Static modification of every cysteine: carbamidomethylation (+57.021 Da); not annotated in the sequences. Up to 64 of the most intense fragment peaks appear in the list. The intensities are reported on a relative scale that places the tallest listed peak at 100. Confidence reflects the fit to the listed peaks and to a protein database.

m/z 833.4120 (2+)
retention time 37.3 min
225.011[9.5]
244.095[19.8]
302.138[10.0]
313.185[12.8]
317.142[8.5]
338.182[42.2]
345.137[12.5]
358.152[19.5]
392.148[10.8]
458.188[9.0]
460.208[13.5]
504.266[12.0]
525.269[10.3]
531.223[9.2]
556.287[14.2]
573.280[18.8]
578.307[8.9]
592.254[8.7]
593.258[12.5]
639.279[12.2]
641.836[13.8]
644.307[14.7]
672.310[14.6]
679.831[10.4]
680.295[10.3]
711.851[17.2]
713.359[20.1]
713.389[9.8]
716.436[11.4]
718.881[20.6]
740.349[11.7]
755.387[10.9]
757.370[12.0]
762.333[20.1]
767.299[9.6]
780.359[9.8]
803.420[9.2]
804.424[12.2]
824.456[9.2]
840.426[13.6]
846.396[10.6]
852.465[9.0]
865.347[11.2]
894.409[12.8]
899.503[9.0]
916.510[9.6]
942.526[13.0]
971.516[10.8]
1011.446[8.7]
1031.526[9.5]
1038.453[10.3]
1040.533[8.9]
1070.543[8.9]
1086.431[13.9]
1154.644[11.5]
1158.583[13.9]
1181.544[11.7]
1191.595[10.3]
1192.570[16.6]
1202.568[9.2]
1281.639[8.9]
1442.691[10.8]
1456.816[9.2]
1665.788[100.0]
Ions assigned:
p	1665.788
b3	338.182
b5	556.287
b11++	639.279
y4	504.266
y10	1181.544
y8	1011.446
Hits:
#1 SHIFAVNMFDDIEK | 90%
Modified residues: none
Chemical formula: C75H112N18O23S
Calculated mass: 1664.7868 Da
Explained intensity: 23%
Neutral mass: 1664.809 Da

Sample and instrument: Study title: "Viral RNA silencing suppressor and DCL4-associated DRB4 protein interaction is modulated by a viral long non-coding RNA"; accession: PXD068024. Taxon: Nicotiana benthamiana. Sample details: material: leaf; treatment: TurboID-EYFP-p14 (bait); extract: streptavidin enrichment of biotinylated proteins; dose: 200 µM biotin; time: 40 h post-infiltration plus 6 h biotin; method: timsTOF Pro 2, DDA. enzyme=trypsin.